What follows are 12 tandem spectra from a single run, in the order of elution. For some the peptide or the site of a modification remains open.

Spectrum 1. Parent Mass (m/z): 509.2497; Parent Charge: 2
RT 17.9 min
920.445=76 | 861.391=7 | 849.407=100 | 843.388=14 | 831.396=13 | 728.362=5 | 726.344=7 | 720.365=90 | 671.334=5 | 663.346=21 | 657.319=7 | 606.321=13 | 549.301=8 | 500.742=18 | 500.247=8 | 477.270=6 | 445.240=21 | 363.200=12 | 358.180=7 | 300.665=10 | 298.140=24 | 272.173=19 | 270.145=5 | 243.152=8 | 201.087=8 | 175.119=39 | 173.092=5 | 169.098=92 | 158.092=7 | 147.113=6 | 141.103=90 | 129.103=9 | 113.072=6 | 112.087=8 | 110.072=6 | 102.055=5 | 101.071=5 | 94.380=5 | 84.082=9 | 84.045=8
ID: PAEGGGSVTSR - fairly confident
Backbone bonds with an ion: 8 of 10
Assignments: 84.05 immonium E-H2O, 102.06 immonium E, 112.09 immonium R-NH3, 141.10 a(2), 158.09 y(1)-NH3, 169.10 b(2), 173.09 int(AE-CO), 175.12 y(1), 201.09 int(AE), 270.15 a(3), 298.14 b(3), 363.20 y(3), 445.24 y(4)-NH3, 500.25 precursor-H2O^2, 500.74 precursor-NH3^2, 549.30 y(5), 606.32 y(6), 663.35 y(7), 720.37 y(8), 831.40 y(9)-H2O, 843.39 b(10), 849.41 y(9), 920.45 y(10)

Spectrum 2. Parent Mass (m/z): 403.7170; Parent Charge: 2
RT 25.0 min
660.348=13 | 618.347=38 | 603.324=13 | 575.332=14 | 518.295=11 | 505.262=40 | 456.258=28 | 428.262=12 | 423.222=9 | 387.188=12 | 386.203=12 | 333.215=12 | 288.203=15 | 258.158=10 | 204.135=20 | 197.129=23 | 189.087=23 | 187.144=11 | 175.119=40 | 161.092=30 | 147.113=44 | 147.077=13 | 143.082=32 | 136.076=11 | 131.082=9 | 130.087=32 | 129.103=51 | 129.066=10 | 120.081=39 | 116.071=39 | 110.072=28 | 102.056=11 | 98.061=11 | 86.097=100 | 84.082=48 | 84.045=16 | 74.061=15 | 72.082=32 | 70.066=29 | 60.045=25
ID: STLGDSVK - confident
Backbone bonds with an ion: 4 of 7 | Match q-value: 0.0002 | Protein: BTB/POZ domain-containing protein 8 (Btbd8, D3YUB6)
Assignments: 60.05 a(1), 72.08 immonium V, 74.06 immonium T, 84.08 immonium K-NH3, 86.10 immonium L/I, 129.10 y(1)-H2O, 130.09 y(1)-NH3, 147.11 y(1), 161.09 a(2), 189.09 b(2), 333.22 y(3), 387.19 int(TLGD), 505.26 y(5), 618.35 y(6)

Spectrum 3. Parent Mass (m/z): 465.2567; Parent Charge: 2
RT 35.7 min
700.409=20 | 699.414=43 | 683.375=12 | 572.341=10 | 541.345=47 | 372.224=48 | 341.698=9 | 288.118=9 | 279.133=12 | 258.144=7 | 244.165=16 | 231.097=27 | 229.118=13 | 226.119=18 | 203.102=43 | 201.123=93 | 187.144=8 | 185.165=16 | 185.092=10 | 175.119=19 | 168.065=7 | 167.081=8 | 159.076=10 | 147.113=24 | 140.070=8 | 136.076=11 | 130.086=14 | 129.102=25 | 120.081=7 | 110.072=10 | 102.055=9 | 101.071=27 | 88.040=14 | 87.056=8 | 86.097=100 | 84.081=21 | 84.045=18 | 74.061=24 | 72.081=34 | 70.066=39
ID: TEGTPGLVR - confident
Backbone bonds with an ion: 4 of 8 | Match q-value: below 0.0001 | Protein: E3 ubiquitin-protein ligase HECW2 (Hecw2, Q6I6G8)
Assignments: 70.07 immonium P, 72.08 immonium V, 74.06 a(1), 84.05 immonium E-H2O, 86.10 immonium L/I, 102.06 immonium E, 159.08 int(GT), 175.12 y(1), 203.10 a(2), 231.10 b(2), 288.12 b(3), 341.70 y(7)-NH3^2, 541.35 y(5), 699.41 y(7)

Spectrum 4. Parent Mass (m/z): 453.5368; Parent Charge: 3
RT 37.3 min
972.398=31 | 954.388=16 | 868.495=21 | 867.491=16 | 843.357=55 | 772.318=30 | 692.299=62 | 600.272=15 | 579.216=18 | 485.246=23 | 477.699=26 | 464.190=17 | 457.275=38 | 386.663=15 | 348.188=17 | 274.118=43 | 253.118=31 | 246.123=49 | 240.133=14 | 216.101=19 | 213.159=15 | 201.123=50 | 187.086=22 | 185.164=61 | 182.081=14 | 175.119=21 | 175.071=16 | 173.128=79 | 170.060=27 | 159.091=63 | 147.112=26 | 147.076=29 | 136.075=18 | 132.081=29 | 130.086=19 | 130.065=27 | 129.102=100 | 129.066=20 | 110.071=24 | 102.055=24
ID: LSWEAGDDHNSK - confident
Backbone bonds with an ion: 8 of 11 | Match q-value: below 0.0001 | Protein: Neural cell adhesion molecule L1-like protein (Chl1, P70232)
Assignments: 102.06 immonium E, 110.07 immonium H, 129.10 y(1)-H2O, 130.09 y(1)-NH3, 147.11 y(1), 159.09 immonium W, 173.13 a(2), 201.12 b(2), 348.19 y(3), 386.66 y(7)^2, 477.70 y(9)-H2O^2, 485.25 y(4), 600.27 y(5), 772.32 y(7), 843.36 y(8), 954.39 y(9)-H2O, 972.40 y(9)

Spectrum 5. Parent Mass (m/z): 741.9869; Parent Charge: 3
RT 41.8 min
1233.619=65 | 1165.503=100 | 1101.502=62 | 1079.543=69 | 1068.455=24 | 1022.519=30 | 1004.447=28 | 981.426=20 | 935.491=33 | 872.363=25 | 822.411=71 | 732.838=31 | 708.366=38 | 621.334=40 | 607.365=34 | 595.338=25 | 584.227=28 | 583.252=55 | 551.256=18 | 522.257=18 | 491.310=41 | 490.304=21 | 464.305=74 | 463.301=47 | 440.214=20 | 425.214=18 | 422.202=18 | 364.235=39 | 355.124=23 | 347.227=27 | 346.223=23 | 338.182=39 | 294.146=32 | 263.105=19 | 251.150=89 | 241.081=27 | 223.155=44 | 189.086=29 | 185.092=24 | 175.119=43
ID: EENQTGPTTTPSDTQDLDM[+15.9949]K - fairly confident
Backbone bonds with an ion: 5 of 19 | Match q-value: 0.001 | Protein: Paralemmin-1 (Palm, Q9Z0P4)
Assignments: 241.08 b(2)-H2O, 294.15 y(2), 355.12 b(3)-H2O, 522.26 y(4), 551.26 y(10)-CH4SO^2, 583.25 y(10)^2, 584.23 b(5)-H2O, 981.43 y(8), 1004.45 y(9)-CH4SO, 1068.46 y(9), 1101.50 y(10)-CH4SO, 1165.50 y(10)

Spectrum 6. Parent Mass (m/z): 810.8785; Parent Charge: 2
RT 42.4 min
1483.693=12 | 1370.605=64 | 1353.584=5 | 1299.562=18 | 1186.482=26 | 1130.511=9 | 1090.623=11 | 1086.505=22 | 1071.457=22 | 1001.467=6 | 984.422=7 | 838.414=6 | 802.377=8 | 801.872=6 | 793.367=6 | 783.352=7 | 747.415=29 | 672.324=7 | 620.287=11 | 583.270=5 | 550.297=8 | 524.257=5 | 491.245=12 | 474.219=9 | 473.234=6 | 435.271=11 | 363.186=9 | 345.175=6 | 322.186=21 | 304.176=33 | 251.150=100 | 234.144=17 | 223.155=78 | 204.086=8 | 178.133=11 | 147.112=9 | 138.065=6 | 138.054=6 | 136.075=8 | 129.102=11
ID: HLAIDSSNYEQESK - confident
Backbone bonds with an ion: 12 of 13 | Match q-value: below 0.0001 | Protein: Metabotropic glutamate receptor 3 (Grm3, Q9QYS2)
Assignments: 129.10 y(1)-H2O, 136.08 immonium Y, 147.11 y(1), 223.16 a(2), 234.14 y(2), 251.15 b(2), 304.18 b(3)-H2O, 322.19 b(3), 345.18 y(3)-H2O, 363.19 y(3), 435.27 b(4), 473.23 y(4)-H2O, 474.22 y(4)-NH3, 491.25 y(4), 550.30 b(5), 620.29 y(5), 783.35 y(6), 801.87 precursor-H2O^2, 802.38 precursor-H2O^2+i, 984.42 y(8), 1001.47 b(9), 1071.46 y(9), 1130.51 b(10), 1186.48 y(10), 1299.56 y(11), 1353.58 y(12)-NH3, 1370.61 y(12), 1483.69 y(13)

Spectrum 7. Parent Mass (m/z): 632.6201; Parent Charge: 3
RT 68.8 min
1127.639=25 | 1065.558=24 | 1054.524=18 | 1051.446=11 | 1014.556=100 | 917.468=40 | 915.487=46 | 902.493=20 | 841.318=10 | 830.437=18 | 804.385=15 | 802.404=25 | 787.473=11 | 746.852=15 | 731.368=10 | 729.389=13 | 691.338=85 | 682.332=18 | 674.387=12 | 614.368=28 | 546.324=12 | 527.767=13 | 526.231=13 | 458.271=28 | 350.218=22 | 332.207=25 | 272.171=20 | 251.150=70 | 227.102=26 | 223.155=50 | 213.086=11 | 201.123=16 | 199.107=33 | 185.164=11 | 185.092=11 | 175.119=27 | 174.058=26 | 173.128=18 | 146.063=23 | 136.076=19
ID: [+42.0106]-MDPEPTEHSTDGVSVPR - confident
Backbone bonds with an ion: 10 of 16 | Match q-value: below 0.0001 | Protein: Isoform 2 of Amino acid transporter heavy chain SLC3A2 (Slc3a2, P10852-2)
Assignments: 146.06 a(1), 174.06 b(1), 175.12 y(1), 272.17 y(2), 458.27 y(4), 527.77 y(10)^2, 682.33 y(13)-H2O^2, 691.34 y(13)^2, 729.39 y(7), 746.85 y(14)-H2O^2, 804.39 y(15)^2, 830.44 y(8), 917.47 y(9), 1054.52 y(10)
Probable second peptide in the scan: VTYDIQASLQK, 2+, precursor 633.34. Ions: 201.12 b(2), 546.32 y(5), 674.39 y(6), 902.49 y(8), 1065.56 y(9)

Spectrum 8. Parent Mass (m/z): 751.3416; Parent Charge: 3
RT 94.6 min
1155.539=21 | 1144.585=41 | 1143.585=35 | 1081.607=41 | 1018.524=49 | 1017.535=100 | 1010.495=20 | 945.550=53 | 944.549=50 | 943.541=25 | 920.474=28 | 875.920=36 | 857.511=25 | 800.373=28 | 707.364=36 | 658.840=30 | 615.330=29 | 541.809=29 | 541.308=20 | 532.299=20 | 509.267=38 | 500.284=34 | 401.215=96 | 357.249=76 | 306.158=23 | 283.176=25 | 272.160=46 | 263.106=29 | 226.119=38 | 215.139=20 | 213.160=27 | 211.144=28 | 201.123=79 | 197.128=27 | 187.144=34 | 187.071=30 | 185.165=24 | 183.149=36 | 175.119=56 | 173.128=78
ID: SGGSPLSPVIYDSDM[+15.9949]DDVPER - tentative
Assignments: 175.12 y(1), 401.22 y(3), 500.28 y(4)

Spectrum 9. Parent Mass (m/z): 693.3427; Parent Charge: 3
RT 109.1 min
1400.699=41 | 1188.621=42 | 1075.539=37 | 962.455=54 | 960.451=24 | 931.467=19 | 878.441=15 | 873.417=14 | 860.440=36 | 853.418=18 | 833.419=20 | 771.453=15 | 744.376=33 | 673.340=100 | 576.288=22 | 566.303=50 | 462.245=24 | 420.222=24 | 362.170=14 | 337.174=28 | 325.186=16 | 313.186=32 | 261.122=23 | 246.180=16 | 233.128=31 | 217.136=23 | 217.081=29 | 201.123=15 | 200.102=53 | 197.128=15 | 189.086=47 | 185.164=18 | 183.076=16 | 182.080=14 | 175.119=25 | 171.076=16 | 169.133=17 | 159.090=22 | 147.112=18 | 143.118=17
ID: SEPNLHPVLMSEAPWNTR - fairly confident
Backbone bonds with an ion: 8 of 17 | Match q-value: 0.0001 | Protein: Actin-like protein 6B (Actl6b, Q99MR0)
Assignments: 159.09 immonium W, 175.12 y(1), 189.09 a(2), 217.08 b(2), 325.19 int(PNL), 337.17 y(5)^2, 462.25 int(PNLH), 576.29 y(4), 673.34 y(5), 744.38 y(6), 873.42 y(7), 931.47 y(16)^2, 960.45 y(8), 1400.70 y(12)

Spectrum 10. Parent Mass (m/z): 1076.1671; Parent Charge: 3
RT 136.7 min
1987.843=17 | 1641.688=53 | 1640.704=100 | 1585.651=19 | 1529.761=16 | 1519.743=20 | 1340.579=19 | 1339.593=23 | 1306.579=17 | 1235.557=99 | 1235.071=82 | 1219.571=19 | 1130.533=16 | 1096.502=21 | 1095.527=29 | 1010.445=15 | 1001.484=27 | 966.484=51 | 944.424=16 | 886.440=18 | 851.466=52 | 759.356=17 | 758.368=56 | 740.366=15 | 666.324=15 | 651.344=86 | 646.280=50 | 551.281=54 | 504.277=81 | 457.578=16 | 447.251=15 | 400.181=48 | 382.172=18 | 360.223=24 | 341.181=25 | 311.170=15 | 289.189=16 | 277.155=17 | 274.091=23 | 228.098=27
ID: SASLPSSQPPTSVSLFGDEDEEDSLFGSAAAK - fairly confident
Backbone bonds with an ion: 12 of 31 | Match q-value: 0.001 | Protein: WASH complex subunit 2 (Washc2, Q6PGL7)
Assignments: 228.10 b(3)-H2O, 289.19 y(3), 341.18 b(4)-H2O, 360.22 y(4), 400.18 int(PSSQ), 447.25 y(5), 504.28 y(6), 651.34 y(7), 740.37 b(8)-H2O, 758.37 b(8), 851.47 y(9), 966.48 y(10), 1095.53 y(11), 1235.07 y(24)^2, 1339.59 y(13), 1640.70 y(16), 1987.84 y(19)

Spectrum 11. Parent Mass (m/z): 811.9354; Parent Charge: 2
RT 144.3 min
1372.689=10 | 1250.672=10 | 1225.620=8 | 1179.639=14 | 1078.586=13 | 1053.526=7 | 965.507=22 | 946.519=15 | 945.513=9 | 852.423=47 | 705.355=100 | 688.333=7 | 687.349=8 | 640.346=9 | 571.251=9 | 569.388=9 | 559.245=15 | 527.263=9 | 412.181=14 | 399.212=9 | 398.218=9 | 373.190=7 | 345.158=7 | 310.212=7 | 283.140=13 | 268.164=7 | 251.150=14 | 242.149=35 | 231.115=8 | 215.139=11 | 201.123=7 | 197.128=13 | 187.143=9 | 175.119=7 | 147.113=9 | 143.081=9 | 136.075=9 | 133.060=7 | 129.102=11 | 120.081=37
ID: AAVMATLLFPGQEFK - confident
Backbone bonds with an ion: 9 of 14 | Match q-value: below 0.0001 | Protein: Methylthioribulose-1-phosphate dehydratase (Apip, Q9WVQ5)
Assignments: 120.08 immonium F, 129.10 y(1)-H2O, 143.08 b(2), 147.11 y(1), 187.14 int(TL-CO), 197.13 int(TL-H2O), 215.14 int(TL), 231.12 int(VM), 242.15 b(3), 283.14 int(PGQ), 373.19 b(4), 412.18 int(PGQE), 527.26 b(6)-H2O, 640.35 b(7)-H2O, 687.35 y(6)-H2O, 688.33 y(6)-NH3, 705.36 y(6), 852.42 y(7), 965.51 y(8), 1078.59 y(9), 1179.64 y(10), 1250.67 y(11)

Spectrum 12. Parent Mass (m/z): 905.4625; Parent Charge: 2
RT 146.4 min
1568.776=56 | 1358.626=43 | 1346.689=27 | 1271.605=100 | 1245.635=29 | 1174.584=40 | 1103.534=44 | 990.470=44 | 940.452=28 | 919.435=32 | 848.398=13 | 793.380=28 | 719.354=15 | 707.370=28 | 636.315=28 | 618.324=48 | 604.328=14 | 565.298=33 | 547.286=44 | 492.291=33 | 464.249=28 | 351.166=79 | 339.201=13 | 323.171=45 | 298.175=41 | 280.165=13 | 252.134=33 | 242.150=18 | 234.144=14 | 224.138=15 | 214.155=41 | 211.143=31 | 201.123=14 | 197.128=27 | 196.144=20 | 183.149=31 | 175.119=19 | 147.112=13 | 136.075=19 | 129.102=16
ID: [-17.0265]-QPAALTAALAAEDEQLSK - confident
Backbone bonds with an ion: 12 of 17 | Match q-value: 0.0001
Assignments: 129.10 y(1)-H2O, 147.11 y(1), 201.12 int(LS), 214.16 int(QL-CO), 234.14 y(2), 242.15 int(QL), 252.13 a(3), 323.17 a(4), 351.17 b(4), 464.25 b(5), 547.29 b(6)-H2O, 565.30 b(6), 604.33 y(5), 618.32 b(7)-H2O, 707.37 b(8), 719.35 y(6), 848.40 y(7), 919.44 y(8), 990.47 y(9), 1174.58 y(11), 1245.64 y(12)

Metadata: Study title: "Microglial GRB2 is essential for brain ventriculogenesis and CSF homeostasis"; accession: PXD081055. Organism: Mus musculus. Conditions of this sample: material: whole brain; genotype: wild type (Grb2 fl/fl control). Peptides were generated by digestion with trypsin. Fragmentation was carried out by HCD, with Q Exactive Plus as the instrument.